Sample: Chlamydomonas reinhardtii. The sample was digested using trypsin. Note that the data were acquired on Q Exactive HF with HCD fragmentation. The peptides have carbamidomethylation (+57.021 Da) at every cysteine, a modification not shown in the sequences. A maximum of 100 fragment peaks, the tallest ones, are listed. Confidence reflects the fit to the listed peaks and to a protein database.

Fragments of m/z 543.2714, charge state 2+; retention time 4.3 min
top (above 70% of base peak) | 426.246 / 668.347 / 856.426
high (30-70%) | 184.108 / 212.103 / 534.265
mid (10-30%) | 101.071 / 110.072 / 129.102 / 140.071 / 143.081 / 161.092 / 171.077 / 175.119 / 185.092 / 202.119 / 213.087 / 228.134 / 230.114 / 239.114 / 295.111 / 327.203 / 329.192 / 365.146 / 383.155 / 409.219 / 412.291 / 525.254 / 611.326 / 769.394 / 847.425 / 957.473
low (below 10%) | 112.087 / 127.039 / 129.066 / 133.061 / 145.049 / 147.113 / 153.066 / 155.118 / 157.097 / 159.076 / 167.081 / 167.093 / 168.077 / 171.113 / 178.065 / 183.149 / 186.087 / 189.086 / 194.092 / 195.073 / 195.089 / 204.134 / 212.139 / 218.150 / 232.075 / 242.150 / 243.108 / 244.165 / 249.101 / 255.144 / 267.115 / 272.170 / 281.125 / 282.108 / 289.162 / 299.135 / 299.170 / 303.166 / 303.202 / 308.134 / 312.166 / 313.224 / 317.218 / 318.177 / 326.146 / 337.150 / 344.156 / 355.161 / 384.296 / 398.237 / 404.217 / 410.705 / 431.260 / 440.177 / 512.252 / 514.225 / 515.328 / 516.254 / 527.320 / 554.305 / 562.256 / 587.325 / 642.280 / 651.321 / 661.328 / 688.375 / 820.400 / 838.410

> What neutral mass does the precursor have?
M = (m/z − 1.00728) × 2 = 1084.528 Da.

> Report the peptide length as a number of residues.
It has 11 residues.

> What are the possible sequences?
QTSTGGQPGPR
Est. probability: 99%

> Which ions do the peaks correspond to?
101.071 is a1 | 112.087 is R-NH3 immonium | 159.076 is internal TG | 161.092 is internal TS-CO | 171.077 is internal TS-H2O | 175.119 is y1 | 186.087 is internal GQ | 189.086 is internal TS | 202.119 is a2 | 212.103 is b2-H2O | 213.087 is b2-NH3 | 230.114 is b2 | 243.108 is internal GGQ | 255.144 is y2-NH3 | 272.170 is y2 | 299.135 is b3-H2O | 312.166 is y3-NH3 | 329.192 is y3 | 344.156 is internal TGGQ | 409.219 is y4-NH3 | 426.246 is y4 | 514.225 is b6-H2O | 534.265 is precursor-H2O^2 | 554.305 is y5 | 611.326 is y6 | 642.280 is b7-H2O | 651.321 is y7-NH3 | 668.347 is y7 | 769.394 is y8 | 838.410 is y9-H2O | 856.426 is y9 | 957.473 is y10

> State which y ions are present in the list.
y1, y2, y3, y4, y5, y6, y7, y8, y9 and y10.

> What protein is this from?
Dynein axonemal intermediate chain 4 (BOP5, Q5XPS1), residues 37 to 47.

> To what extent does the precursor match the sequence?
Calculated m/z 543.2703 implies an error of +1.9 ppm.